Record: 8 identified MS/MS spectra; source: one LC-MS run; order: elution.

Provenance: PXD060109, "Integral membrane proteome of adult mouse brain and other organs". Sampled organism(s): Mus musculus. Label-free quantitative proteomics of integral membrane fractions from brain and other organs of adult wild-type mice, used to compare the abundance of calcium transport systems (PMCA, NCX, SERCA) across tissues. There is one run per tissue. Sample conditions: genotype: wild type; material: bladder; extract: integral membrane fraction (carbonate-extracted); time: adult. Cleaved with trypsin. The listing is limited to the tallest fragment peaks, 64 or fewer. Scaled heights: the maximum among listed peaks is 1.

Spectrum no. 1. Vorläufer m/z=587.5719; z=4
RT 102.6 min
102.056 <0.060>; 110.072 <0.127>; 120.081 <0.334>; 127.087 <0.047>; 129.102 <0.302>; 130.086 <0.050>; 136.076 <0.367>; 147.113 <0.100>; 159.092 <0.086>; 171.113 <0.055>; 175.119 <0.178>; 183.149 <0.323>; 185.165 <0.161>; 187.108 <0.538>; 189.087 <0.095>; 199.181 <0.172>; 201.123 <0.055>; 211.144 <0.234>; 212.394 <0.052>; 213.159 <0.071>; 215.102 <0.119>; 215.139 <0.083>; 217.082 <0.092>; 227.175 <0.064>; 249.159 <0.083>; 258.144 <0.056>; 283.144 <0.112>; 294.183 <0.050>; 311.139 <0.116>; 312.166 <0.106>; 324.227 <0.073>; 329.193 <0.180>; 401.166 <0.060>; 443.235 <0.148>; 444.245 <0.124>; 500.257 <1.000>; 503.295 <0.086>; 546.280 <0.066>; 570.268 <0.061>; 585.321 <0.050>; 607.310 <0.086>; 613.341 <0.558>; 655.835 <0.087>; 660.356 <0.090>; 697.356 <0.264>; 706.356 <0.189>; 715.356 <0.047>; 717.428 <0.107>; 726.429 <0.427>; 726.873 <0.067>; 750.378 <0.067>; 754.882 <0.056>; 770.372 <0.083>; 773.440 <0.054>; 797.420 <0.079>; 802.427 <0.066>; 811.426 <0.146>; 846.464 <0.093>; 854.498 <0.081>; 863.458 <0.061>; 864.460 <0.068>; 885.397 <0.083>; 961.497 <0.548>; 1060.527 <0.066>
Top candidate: KSEVYYDKSPLTPILLGNPGR 99%
Ion assignments: 102.056 is imm E | 136.076 is imm Y | 171.113 is internal LG | 175.119 is y1 | 183.149 is internal PL-CO | 189.087 is internal SE-CO | 199.181 is internal IL-CO | 211.144 is internal PL | 215.139 is internal LT | 217.082 is internal SE | 227.175 is internal IL | 312.166 is y3-NH3 | 324.227 is internal PIL | 329.193 is y3 | 443.235 is y4 | 444.245 is b4 | 500.257 is y5 | 607.310 is b5 | 613.341 is y6 | 655.835 is b11++ | 697.356 is b12-H2O++ | 706.356 is b12++ | 726.429 is y7 | 754.882 is b13++ | 770.372 is b6 | 802.427 is b14-H2O++ | 811.426 is b14++ | 885.397 is b7

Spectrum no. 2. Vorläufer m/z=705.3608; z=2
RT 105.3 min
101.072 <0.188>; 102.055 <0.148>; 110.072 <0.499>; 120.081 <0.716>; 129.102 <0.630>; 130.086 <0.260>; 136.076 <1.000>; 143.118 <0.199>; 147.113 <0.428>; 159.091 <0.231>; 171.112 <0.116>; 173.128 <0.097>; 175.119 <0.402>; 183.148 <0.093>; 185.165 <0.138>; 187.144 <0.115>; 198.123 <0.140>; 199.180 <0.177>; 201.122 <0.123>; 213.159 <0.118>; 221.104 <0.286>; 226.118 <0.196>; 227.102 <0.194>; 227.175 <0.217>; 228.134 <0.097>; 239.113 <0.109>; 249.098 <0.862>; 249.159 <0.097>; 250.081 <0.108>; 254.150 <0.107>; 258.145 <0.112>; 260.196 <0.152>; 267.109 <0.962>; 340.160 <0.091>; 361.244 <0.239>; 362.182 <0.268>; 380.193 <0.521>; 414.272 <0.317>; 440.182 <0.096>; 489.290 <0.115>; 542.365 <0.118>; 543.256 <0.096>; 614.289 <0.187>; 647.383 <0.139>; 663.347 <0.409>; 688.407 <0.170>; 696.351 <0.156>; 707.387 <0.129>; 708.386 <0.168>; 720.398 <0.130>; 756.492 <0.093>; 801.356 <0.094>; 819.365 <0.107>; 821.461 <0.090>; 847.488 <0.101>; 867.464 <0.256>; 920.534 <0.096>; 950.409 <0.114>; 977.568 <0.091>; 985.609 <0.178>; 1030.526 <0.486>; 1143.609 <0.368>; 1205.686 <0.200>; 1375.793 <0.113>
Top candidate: EHLYFEMVTIK 99%
Ion assignments: 102.055 is a1 | 110.072 is imm H | 120.081 is imm F | 129.102 is y1-H2O | 130.086 is y1-NH3 | 136.076 is imm Y | 147.113 is y1 | 173.128 is internal VT-CO | 201.122 is internal VT | 239.113 is a2 | 249.098 is b2-H2O | 260.196 is y2 | 267.109 is b2 | 361.244 is y3 | 362.182 is b3-H2O | 380.193 is b3 | 440.182 is internal YFE | 543.256 is b4 | 696.351 is p-H2O++ | 720.398 is y6 | 801.356 is b6-H2O | 819.365 is b6 | 867.464 is y7 | 950.409 is b7 | 1030.526 is y8 | 1143.609 is y9

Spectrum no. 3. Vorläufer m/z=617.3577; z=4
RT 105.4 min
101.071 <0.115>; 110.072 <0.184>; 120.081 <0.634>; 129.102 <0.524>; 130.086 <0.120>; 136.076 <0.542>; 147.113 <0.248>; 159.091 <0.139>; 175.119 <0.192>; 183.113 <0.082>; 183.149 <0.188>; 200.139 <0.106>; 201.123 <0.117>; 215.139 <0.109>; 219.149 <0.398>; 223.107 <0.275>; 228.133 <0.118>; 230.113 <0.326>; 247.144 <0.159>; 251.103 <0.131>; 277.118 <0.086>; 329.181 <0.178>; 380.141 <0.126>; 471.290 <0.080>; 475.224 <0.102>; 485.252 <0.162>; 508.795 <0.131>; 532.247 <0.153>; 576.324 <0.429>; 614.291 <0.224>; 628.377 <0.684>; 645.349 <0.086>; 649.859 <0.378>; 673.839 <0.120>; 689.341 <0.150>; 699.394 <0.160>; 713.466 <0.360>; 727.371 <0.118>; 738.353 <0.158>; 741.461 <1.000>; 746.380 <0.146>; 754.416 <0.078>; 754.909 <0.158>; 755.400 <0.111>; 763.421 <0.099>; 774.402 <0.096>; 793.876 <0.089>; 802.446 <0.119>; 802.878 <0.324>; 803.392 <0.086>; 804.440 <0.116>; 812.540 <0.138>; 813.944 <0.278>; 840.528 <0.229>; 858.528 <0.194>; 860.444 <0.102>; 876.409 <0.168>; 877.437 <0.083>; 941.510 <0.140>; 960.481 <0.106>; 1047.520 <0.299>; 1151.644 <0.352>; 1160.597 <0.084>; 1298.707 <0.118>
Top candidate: RLLTSGIVTQVFPLHDTEALKK 90%
Ion assignments: 101.071 is imm Q | 110.072 is imm H | 120.081 is imm F | 129.102 is y1-H2O | 130.086 is y1-NH3 | 147.113 is y1 | 183.113 is internal VT-H2O | 200.139 is internal QV-CO | 201.123 is internal VT | 215.139 is internal LT | 219.149 is internal VF-CO | 228.133 is internal QV | 230.113 is internal TQ | 247.144 is internal VF | 329.181 is internal VTQ | 471.290 is b9++ | 576.324 is y10++ | 628.377 is b6 | 649.859 is y11++ | 699.394 is y12++ | 713.466 is a7 | 741.461 is b7 | 754.416 is y13-H2O++ | 754.909 is y13-NH3++ | 763.421 is y13++ | 804.440 is y7 | 813.944 is y14++ | 840.528 is b8 | 941.510 is y8 | 1151.644 is y10 | 1298.707 is y11

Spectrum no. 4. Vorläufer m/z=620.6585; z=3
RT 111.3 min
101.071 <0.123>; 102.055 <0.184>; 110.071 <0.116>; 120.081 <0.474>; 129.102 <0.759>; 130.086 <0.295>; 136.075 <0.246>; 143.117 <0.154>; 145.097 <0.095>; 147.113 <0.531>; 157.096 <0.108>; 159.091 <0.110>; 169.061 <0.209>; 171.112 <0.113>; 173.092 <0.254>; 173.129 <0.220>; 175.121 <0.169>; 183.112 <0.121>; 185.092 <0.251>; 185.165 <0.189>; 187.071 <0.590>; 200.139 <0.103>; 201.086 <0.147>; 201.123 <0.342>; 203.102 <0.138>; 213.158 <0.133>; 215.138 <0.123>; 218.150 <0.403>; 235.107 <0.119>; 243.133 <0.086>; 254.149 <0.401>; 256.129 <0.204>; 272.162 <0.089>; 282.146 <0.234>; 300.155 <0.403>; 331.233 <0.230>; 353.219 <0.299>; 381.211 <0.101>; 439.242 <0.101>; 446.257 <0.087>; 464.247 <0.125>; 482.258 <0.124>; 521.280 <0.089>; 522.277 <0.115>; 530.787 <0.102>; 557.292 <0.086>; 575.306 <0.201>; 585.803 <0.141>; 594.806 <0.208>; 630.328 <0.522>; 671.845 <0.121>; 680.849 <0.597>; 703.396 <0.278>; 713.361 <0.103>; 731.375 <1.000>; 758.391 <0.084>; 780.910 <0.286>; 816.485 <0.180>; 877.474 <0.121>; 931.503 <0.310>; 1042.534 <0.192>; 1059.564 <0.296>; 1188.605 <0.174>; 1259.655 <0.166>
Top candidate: EGIVTTAEQDIKEDIAK 99%
Ion assignments: 101.071 is imm Q | 102.055 is a1 | 129.102 is y1-H2O | 130.086 is y1-NH3 | 143.117 is internal GI-CO | 145.097 is internal TA-CO | 147.113 is y1 | 169.061 is b2-H2O | 171.112 is internal GI | 173.092 is internal TA | 185.092 is internal TT-H2O | 185.165 is internal IV-CO | 187.071 is b2 | 200.139 is y2-H2O | 201.086 is internal AE | 201.123 is y2-NH3 | 203.102 is internal TT | 213.158 is internal IV | 218.150 is y2 | 272.162 is a3 | 282.146 is b3-H2O | 300.155 is b3 | 331.233 is y3 | 381.211 is b4-H2O | 446.257 is y4 | 482.258 is b5-H2O | 521.280 is y9-H2O++ | 557.292 is y5-H2O | 575.306 is y5 | 585.803 is y10-H2O++ | 594.806 is y10++ | 630.328 is y11++ | 671.845 is y12-H2O++ | 680.849 is y12++ | 703.396 is y6 | 731.375 is y13++ | 780.910 is y14++ | 816.485 is y7 | 931.503 is y8 | 1042.534 is y9-NH3 | 1059.564 is y9 | 1188.605 is y10 | 1259.655 is y11

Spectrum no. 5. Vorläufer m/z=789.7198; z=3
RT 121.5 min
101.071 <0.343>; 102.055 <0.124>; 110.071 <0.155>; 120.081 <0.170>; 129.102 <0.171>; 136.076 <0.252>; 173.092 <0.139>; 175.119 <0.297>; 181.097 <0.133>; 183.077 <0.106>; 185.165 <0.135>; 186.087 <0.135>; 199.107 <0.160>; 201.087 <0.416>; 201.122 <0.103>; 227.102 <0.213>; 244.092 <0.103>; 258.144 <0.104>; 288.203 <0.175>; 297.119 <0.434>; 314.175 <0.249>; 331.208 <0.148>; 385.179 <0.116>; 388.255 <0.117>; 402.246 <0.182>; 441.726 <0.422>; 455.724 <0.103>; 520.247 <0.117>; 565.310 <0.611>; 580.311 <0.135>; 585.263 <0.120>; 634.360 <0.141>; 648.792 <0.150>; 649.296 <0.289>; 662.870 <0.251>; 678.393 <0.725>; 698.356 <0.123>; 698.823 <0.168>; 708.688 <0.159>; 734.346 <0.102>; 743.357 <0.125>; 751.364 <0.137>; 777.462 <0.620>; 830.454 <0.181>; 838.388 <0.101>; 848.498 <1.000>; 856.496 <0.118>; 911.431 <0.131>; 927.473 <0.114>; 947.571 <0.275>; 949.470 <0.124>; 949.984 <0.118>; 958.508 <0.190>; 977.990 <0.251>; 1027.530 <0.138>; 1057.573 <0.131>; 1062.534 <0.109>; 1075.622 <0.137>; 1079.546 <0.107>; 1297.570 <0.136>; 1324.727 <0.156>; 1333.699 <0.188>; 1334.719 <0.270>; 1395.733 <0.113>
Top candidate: ENPETEEDVGPIVQHIYELR 99%
Ion assignments: 101.071 is imm Q | 102.055 is a1 | 110.071 is imm H | 136.076 is imm Y | 175.119 is y1 | 244.092 is b2 | 288.203 is y2 | 580.311 is y4 | 634.360 is y10++ | 662.870 is y11++ | 708.688 is y18+++ | 830.454 is y6 | 949.470 is y16++ | 958.508 is y7 | 1057.573 is y8 | 1062.534 is y18++ | 1324.727 is y11

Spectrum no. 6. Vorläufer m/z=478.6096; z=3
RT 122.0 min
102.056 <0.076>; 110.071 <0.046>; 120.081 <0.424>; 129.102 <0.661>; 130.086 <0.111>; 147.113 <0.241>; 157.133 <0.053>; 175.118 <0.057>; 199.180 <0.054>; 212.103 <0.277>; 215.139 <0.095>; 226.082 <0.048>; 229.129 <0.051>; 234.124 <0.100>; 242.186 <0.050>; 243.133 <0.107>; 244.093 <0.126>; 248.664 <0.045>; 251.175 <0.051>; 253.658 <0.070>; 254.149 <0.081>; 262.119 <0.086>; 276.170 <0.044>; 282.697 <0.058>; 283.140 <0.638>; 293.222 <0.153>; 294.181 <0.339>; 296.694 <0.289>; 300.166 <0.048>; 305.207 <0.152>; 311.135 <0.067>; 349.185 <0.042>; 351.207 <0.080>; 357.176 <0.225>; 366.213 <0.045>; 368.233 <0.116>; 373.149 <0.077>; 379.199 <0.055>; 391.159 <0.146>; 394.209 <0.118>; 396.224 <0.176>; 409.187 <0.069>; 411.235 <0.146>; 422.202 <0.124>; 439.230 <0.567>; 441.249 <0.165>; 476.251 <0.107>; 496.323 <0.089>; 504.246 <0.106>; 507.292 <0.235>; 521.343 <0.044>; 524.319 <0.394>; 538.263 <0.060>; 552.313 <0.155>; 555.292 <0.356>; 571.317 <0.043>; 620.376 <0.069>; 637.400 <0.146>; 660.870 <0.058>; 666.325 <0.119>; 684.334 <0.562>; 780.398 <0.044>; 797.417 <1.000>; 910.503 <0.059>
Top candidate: IKPNAILENFFK 99%
Ion assignments: 102.056 is imm E | 120.081 is imm F | 129.102 is y1-H2O | 130.086 is y1-NH3 | 147.113 is y1 | 212.103 is internal PN | 215.139 is internal LE-CO | 226.082 is internal EN-H2O | 234.124 is internal NF-CO | 242.186 is b2 | 243.133 is internal LE | 244.093 is internal EN | 253.658 is b5-H2O++ | 254.149 is b5-NH3++ | 262.119 is internal NF | 276.170 is y2-H2O | 283.140 is internal PNA | 294.181 is y2 | 357.176 is internal LEN | 373.149 is internal ENF-H2O | 391.159 is internal ENF | 396.224 is internal PNAI | 409.187 is internal NFF | 411.235 is internal KPNA | 441.249 is y3 | 496.323 is a5 | 504.246 is internal LENF | 507.292 is b5-NH3 | 524.319 is b5 | 538.263 is y4-NH3 | 555.292 is y4 | 620.376 is b6-NH3 | 637.400 is b6 | 660.870 is y11++ | 666.325 is y5-H2O | 684.334 is y5 | 780.398 is y6-NH3 | 797.417 is y6 | 910.503 is y7

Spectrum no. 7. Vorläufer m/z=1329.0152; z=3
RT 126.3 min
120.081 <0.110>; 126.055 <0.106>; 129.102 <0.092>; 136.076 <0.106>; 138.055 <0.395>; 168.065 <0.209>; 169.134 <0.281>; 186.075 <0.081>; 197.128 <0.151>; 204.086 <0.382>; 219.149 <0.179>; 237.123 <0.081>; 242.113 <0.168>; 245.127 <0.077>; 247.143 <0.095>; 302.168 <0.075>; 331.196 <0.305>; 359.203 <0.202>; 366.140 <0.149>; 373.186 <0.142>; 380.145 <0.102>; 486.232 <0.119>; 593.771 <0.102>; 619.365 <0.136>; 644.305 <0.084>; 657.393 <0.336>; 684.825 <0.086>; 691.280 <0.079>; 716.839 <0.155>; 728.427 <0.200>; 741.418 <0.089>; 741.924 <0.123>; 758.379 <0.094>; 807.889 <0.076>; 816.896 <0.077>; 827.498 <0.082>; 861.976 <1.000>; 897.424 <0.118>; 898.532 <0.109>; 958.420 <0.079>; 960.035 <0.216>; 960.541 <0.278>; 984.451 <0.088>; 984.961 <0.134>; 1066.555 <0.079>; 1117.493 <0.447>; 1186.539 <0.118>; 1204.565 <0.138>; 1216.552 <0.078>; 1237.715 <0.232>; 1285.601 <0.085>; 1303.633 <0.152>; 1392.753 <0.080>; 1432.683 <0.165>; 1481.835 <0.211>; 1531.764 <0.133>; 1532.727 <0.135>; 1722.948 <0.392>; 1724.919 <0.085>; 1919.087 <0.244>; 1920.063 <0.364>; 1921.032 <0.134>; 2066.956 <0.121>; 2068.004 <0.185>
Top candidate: FVPREEGPYEVEVTYDGVPVPGSPFPLEAVAPTKPSK 90%
Ion assignments: 120.081 is imm F | 129.102 is y1-H2O | 136.076 is imm Y | 169.134 is internal VP-CO | 197.128 is internal VP | 219.149 is a2 | 242.113 is internal PGS | 245.127 is internal PF | 247.143 is b2 | 331.196 is y3 | 380.145 is internal TYD | 486.232 is internal PGSPF | 593.771 is b10-H2O++ | 619.365 is y12++ | 657.393 is y6 | 716.839 is b12++ | 728.427 is y7 | 741.418 is y14++ | 741.924 is y14++ 13C | 758.379 is b6 | 807.889 is b14-H2O++ | 816.896 is b14++ | 827.498 is y8 | 861.976 is y17++ | 898.532 is y9 | 960.035 is y19++ | 960.541 is y19++ 13C | 984.451 is b17++ | 984.961 is b17++ 13C | 1186.539 is b10-H2O | 1204.565 is b10 | 1237.715 is y12 | 1285.601 is b11-H2O | 1303.633 is b11 | 1432.683 is b12 | 1481.835 is y14 | 1531.764 is b13 | 1722.948 is y17 | 1919.087 is y19 | 2066.956 is b18

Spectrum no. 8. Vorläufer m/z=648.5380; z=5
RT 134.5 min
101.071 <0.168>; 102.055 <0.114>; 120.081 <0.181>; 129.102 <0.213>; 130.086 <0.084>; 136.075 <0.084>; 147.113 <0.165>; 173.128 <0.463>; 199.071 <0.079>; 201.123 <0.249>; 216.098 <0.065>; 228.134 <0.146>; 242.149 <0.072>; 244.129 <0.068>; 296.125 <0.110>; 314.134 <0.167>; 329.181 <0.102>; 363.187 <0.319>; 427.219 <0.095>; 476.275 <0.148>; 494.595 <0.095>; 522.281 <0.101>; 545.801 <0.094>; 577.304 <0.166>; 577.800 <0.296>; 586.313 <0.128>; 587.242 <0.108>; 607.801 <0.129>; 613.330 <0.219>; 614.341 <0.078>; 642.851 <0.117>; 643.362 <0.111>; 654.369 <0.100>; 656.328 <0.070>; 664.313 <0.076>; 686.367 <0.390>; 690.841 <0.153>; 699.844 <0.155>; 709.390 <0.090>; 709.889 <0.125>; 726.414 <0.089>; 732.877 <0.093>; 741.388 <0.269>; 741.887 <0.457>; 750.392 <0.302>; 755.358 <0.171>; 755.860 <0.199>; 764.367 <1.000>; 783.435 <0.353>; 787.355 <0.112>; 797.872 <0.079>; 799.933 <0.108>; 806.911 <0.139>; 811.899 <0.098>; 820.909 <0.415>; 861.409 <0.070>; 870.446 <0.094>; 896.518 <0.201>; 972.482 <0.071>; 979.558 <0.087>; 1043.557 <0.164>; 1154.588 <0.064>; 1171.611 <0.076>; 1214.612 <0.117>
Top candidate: SLDKNNDGKIEPSEIVQSLQM[Oxidation]LGLHISEK 99%
Ion assignments: 101.071 is imm Q | 102.055 is imm E | 129.102 is y1-H2O | 130.086 is y1-NH3 | 147.113 is y1 | 173.128 is a2 | 201.123 is b2 | 216.098 is internal QS | 228.134 is internal VQ | 242.149 is internal LQ | 244.129 is internal DK | 296.125 is internal EPS-H2O | 314.134 is internal EPS | 329.181 is internal QSL | 363.187 is y3 | 427.219 is b4-NH3 | 476.275 is y4 | 522.281 is y9++ | 577.304 is y10-H2O++ | 577.800 is y10-NH3++ | 586.313 is y10++ | 607.801 is b11++ | 613.330 is y5 | 642.851 is y11++ | 654.369 is y12-CH4SO++ | 656.328 is b12++ | 686.367 is y12++ | 690.841 is b13-H2O++ | 699.844 is b13++ | 709.390 is y6-NH3 | 726.414 is y6 | 741.388 is y13-H2O++ | 741.887 is y13-NH3++ | 750.392 is y13++ | 755.358 is b14-H2O++ | 755.860 is b14-NH3++ | 764.367 is b14++ | 783.435 is y7 | 787.355 is b7 | 799.933 is y14++ | 811.899 is b15-H2O++ | 820.909 is b15++ | 870.446 is b16++ | 896.518 is y8 | 972.482 is b9 | 979.558 is y9-CH4SO | 1043.557 is y9 | 1154.588 is y10-NH3 | 1171.611 is y10 | 1214.612 is b11